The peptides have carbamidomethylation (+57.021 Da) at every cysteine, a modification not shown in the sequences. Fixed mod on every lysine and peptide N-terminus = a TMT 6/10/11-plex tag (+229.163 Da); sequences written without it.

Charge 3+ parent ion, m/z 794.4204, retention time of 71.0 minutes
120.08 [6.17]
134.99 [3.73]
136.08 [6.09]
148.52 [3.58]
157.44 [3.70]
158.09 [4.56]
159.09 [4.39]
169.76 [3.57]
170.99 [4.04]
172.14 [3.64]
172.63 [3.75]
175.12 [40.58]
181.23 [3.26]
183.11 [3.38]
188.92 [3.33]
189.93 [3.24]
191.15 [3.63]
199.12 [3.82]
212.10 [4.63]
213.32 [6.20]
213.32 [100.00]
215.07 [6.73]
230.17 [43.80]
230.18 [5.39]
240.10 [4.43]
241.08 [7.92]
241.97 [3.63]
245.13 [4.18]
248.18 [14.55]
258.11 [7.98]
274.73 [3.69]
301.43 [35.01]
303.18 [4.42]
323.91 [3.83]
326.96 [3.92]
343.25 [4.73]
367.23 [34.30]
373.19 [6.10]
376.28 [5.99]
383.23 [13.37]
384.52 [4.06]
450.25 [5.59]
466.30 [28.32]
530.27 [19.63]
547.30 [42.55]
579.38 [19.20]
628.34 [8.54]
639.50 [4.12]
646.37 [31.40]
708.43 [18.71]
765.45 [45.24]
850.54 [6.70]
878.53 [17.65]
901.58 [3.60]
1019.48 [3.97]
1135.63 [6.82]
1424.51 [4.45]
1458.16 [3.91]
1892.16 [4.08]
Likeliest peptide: HVLEGLQEVQEEDVPFQR
Chance of being right: 99%
Modified residues: only the fixed ones; Elemental formula: C102[13C]4H166N27[15N]O34; Precursor mass error: +7.0 ppm; Intensity explained: 58%; Bonds covered: 13 of 17; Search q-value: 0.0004; Source protein: NFX1-type zinc finger-containing protein 1 (Znfx1, Q8R151); Observed mass: 2380.239 Da; Residues whose order the peaks leave open: Q7-E8, V9-Q10, E11-D13
Peak annotations:
175.12 → y1
303.18 → y2
450.25 → y3
547.30 → y4
646.37 → y5
1019.48 → y8
367.23 → b1
466.30 → b2
579.38 → b3
708.43 → b4
765.45 → b5
383.23 → b5++
878.53 → b6
1135.63 → b8
158.09 → y1-NH3
530.27 → y4-NH3
850.54 → a6
240.10 → int(QE-H2O)
245.13 → int(PF)
258.11 → int(QE)
373.19 → int(PFQ)
120.08 → immonium F
230.17 → whole tag

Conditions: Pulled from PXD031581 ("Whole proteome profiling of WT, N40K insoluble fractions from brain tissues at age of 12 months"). Origin (species): Mus musculus. Sample details: run type: fraction series; material: hippocampus; time: 12 months of age; extract: RIPA-insoluble fraction (8 M urea, 2% SDS); tmt mix: wild type and N40K transgenic; fraction: 34. Digestion was done with trypsin. Instrument: Q Exactive HF; fragmentation: HCD.